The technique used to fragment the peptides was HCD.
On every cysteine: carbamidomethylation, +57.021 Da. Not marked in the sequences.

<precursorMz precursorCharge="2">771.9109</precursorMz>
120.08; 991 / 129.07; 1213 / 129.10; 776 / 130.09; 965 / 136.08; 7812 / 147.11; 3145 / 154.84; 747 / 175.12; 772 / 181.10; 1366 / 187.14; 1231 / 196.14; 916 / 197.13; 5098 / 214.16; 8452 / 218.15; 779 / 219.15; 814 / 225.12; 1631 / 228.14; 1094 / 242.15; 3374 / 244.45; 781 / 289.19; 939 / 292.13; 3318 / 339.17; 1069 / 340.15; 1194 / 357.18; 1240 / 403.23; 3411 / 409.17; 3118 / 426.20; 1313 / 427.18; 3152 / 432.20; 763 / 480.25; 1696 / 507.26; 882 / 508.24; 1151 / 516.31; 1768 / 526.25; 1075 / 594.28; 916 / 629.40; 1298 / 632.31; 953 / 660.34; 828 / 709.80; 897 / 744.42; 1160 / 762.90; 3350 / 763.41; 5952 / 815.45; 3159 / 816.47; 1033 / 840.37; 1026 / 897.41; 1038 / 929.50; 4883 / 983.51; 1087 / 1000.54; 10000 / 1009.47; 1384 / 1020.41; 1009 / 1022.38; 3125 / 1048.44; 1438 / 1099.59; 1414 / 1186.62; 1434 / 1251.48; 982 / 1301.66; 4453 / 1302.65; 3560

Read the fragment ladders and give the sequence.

For precursor m/z 771.9109 and charge 2+: neutral mass 1541.807 Da.

Here is the y series, read from the C-terminus and starting from water plus a proton (19.018):
y1 147.11: +128.09 = K
y2 218.15: +71.04 = A
y3 289.19: +71.04 = A
y4 403.23: +114.04 = N
y5 516.31: +113.08 = L/I
y6 629.40: +113.09 = L/I
y7 744.42: +115.02 = D
y8 815.45: +71.03 = A
y9 929.50: +114.05 = N
y10 1000.54: +71.04 = A
y11 1099.59: +99.05 = V
y12 1186.62: +87.03 = S
y13 1301.66: +115.04 = D
From the end of the y ladder to the whole peptide (MH+): 241.15 = maybe L/I + Q; order not shown

Here is the b series, read from the N-terminus and starting from a proton (1.007):
b2 242.15: +241.14 = maybe L/I + Q; order not shown
b3 357.18: +115.03 = D

That gives <gap 241.14>DSVANADLLNAAK; these steps do not settle the rest. L = Leu or Ile.

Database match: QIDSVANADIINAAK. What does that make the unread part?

241.14 = QI (calculated 241.143)
The peptide's calculated mass is 1541.805 Da.

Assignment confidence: very high
Annotation:
y_1: 147.11
y_2: 218.15
y_3: 289.19
y_4: 403.23
y_5: 516.31
y_6: 629.40
y_7: 744.42
y_8: 815.45
y_9: 929.50
y_10: 1000.54
y_11: 1099.59
y_12: 1186.62
y_13: 1301.66
b_2: 242.15
b_3: 357.18
y_1-H2O: 129.10
y_1-NH3: 130.09
y_10-NH3: 983.51
b_2-NH3: 225.12
b_3-H2O: 339.17
b_3-NH3: 340.15
b_4-H2O: 426.20
b_4-NH3: 427.18
b_5-NH3: 526.25
a_2: 214.16
precursor-H2O++: 762.90
precursor-H2O++ isotope: 763.41